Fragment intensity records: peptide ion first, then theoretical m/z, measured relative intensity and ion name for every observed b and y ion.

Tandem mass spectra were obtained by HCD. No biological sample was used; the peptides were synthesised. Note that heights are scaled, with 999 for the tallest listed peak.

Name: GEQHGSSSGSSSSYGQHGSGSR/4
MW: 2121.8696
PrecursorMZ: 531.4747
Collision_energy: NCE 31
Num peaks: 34
175.119 40 y1
187.071 100 b2
300.646 190 y6^2
315.130 30 b3
319.172 40 y3
364.675 40 y7^2
385.657 30 b8^2
393.186 440 y8^2
406.204 80 y4
414.168 40 b9^2
452.189 90 b4
457.684 30 b10^2
463.226 470 y5
474.718 689 y9^2
518.234 869 y10^2
561.750 999 y11^2
596.242 260 b6
600.285 420 y6
605.266 709 y12^2
648.782 220 y13^2
677.293 280 y14^2
683.274 150 b7
689.290 20 y21^3
720.809 50 y15^2
728.343 80 y7
764.325 30 y16^2
770.306 80 b8
785.365 310 y8
827.328 190 b9
836.351 30 y18^2
914.360 100 b10
948.428 80 y9
1001.392 30 b11
1035.460 50 y10

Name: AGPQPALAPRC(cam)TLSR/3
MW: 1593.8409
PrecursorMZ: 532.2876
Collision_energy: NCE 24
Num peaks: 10
129.066 10 b2
226.119 160 b3
354.177 70 b4
480.756 20 y8^2
537.298 10 y9^2
572.816 30 y10^2
621.343 999 y11^2
685.372 80 y12^2
733.898 60 y13^2
762.409 10 y14^2

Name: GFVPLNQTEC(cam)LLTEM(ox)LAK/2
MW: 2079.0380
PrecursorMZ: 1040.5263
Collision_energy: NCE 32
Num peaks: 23
147.113 100 y1
205.097 589 b2
218.150 190 y2
304.166 190 b3
331.234 120 y3
401.218 80 b4
478.269 200 y4
607.312 190 y5
708.360 450 y6
756.404 30 b7
783.879 60 y13^2
821.444 380 y7
840.421 20 y14^2
857.452 130 b8
888.947 999 y15^2
934.528 180 y8
938.481 80 y16^2
1094.558 340 y9
1223.601 350 y10
1324.649 470 y11
1452.707 210 y12
1566.750 230 y13
1776.887 180 y15

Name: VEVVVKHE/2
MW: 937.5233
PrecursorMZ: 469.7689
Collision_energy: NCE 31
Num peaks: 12
148.060 50 y1
229.118 999 b2
285.119 759 y2
328.187 210 b3
355.713 150 y6^2
413.214 300 y3
420.235 60 y7^2
427.255 50 b4
512.283 360 y4
611.351 470 y5
710.420 490 y6
839.462 240 y7

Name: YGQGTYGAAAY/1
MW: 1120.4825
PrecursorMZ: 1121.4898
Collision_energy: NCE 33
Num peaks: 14
182.081 190 y1
221.092 320 b2
253.118 160 y2
324.155 100 y3
349.151 999 b3
406.172 430 b4
452.214 70 y5
507.220 310 b5
615.277 160 y6
670.283 200 b6
727.305 100 b7
798.342 250 b8
869.379 140 b9
940.416 50 b10

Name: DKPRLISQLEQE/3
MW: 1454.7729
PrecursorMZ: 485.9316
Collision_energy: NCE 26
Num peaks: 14
148.060 709 y1
244.129 60 b2
276.119 180 y2
362.229 30 b6^2
405.745 20 b7^2
469.775 659 b8^2
526.317 999 b9^2
590.838 859 b10^2
654.867 300 b11^2
723.451 80 b6
810.483 20 b7
938.542 230 b8
1051.626 60 b9
1180.668 50 b10

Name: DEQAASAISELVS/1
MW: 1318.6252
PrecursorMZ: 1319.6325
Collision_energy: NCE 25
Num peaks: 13
245.077 20 b2
373.135 70 b3
444.173 140 b4
515.210 310 b5
602.242 190 b6
647.361 30 y6
673.279 579 b7
786.363 999 b8
805.430 10 y8
873.395 180 b9
1002.437 320 b10
1115.521 500 b11
1214.590 180 b12

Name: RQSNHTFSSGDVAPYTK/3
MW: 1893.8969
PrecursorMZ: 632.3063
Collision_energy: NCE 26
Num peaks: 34
147.113 110 y1
248.160 200 y2
312.154 370 b5^2
362.678 999 b6^2
411.224 40 y3
436.212 340 b7^2
479.728 250 b8^2
486.242 150 b4
508.277 559 y4
523.244 80 b9^2
551.755 60 b10^2
579.314 170 y5
586.285 10 y11^2
609.268 539 b11^2
623.301 360 b5
636.809 50 y12^2
658.803 300 b12^2
678.382 150 y6
694.321 490 b13^2
705.338 30 y13^2
724.349 60 b6
742.847 40 b14^2
793.409 80 y7
824.379 50 b15^2
850.430 250 y8
871.417 30 b7
874.903 30 b16^2
937.463 260 y9
958.449 10 b8
1024.495 579 y10
1171.563 340 y11
1217.529 20 b11
1272.611 60 y12
1387.635 20 b13

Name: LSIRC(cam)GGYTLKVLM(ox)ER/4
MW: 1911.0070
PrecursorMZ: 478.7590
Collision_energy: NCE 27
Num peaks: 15
201.123 40 b2
396.226 30 y6^2
451.197 10 y3
452.768 20 y7^2
503.292 40 y8^2
533.610 40 y13^3
564.281 50 y4
571.304 350 y14^3
584.823 20 y9^2
600.315 999 y15^3
613.334 10 y10^2
663.349 70 y5
744.382 10 b7
791.444 30 y6
1008.493 30 b9